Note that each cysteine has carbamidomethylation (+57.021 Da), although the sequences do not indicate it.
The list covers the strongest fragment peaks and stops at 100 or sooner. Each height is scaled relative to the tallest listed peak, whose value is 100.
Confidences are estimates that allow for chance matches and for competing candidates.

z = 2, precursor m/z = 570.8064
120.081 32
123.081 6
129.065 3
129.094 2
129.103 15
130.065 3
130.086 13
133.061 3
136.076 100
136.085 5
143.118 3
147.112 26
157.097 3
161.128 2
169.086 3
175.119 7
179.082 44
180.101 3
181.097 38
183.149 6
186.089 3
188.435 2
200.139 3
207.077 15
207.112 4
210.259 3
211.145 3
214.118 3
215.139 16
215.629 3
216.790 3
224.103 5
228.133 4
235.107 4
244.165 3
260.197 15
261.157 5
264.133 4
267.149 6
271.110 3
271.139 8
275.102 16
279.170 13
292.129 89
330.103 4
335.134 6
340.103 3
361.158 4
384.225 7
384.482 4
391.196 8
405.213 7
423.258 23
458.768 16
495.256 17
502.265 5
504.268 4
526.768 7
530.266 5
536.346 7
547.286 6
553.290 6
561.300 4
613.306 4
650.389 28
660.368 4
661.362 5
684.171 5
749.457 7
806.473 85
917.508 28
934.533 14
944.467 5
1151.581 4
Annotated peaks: 147.112: y1 +K | 260.197: y2 +I | 423.258: y3 +Y | 536.346: y4 +L | 650.389: y5 +N | 749.457: y6 +V | 806.473: y7 +G | 934.533: y8 +Q | 207.077: b1 +[Carbamyl]-Y | 335.134: b2 +Q | 129.103: y1-H2O | 130.086: y1-NH3 | 917.508: y8-NH3 | 179.082: a1 | 157.097: internal GV | 186.089: internal QG | 200.139: internal NL-CO | 214.118: internal VN | 228.133: internal NL | 271.139: internal GVN | 384.225: internal GVNL | 391.196: internal NLY | 136.076: Y immonium
Candidates:
  [Carbamyl]-YQGVNLYIK | 0.99
Formula: C53H81N13O15
Monoisotopic mass: 1139.5975 Da
Matched intensity: 53%
Bond coverage: 8 of 8
Source protein: Polyadenylate-binding protein 4 (PABPC4, Q13310)
Location: 291-299
Protein's organism: Homo sapiens
Precursor neutral mass: 1139.598 Da
Order not shown by the fragments: none

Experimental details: Source organism: Homo sapiens. Sample details: run type: fraction series; strain: HEK293; material: cells; fraction: 08. enzyme=trypsin. Fragment ions were generated by HCD.